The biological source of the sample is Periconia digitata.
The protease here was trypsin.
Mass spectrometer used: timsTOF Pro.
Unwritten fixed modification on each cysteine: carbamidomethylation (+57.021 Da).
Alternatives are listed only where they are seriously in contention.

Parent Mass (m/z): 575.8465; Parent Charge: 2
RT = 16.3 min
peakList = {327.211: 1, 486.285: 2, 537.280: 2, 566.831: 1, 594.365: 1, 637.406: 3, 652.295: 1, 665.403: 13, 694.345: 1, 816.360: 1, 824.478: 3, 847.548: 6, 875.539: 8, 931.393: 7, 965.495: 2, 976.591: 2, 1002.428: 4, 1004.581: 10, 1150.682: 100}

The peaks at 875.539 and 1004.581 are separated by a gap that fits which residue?
Taking the difference yields 129.042, in agreement with glutamate (E), residue mass 129.043.

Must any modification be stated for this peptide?
No modifications to list.

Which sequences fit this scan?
{"GLRPIGAPLEK": "99%"}

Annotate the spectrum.
b3 (327.211); y4 (486.285); b6 (594.365); a7 (637.406); b7 (665.403); y8 (824.478); a9 (847.548); b9 (875.539); a10 (976.591); b10 (1004.581); precursor (1150.682)

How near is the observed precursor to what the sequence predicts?
The expected m/z is 575.8508, making the error -7.4 ppm.

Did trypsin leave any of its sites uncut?
Count: 0.

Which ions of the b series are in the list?
b3, b6, b7, b9 and b10.

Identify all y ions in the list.
y4 and y8.